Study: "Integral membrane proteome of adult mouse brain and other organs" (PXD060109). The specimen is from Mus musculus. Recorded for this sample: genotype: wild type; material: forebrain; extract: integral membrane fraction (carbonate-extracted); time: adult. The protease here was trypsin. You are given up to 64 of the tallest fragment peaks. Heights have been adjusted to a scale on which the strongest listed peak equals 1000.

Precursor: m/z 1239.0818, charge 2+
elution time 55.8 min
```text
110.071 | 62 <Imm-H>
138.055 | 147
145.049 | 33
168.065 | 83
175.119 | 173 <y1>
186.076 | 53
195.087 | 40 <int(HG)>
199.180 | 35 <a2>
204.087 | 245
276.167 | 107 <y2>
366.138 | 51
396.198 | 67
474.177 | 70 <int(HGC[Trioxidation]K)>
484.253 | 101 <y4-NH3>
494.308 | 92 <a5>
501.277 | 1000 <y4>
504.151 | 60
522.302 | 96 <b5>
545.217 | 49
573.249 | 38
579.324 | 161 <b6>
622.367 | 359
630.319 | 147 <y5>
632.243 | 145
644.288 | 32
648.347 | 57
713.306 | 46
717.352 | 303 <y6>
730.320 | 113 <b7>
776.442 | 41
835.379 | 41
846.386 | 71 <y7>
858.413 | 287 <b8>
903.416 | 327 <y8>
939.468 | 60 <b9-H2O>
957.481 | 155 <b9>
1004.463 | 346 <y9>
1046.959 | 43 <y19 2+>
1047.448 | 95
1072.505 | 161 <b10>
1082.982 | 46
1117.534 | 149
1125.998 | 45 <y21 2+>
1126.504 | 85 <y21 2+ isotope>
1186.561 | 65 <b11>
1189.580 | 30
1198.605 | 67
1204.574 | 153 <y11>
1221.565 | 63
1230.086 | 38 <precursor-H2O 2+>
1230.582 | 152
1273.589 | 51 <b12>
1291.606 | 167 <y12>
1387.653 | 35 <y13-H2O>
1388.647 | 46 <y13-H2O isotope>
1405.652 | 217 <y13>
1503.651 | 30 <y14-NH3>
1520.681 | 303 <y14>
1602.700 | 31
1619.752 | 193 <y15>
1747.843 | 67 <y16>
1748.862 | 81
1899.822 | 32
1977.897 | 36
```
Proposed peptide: IISAHGC[Trioxidation]KVDNSSLTGESEPQTR, 0.90
Formula: C99H165N31O41S
Precursor error: -0.4 ppm
Bonds covered: 18 of 22
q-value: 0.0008
Protein: Sodium/potassium-transporting ATPase subunit alpha-3 (Atp1a3, Q6PIC6)
Position in protein: 195-217
Taxon: Mus musculus
Observed mass: 2476.149 Da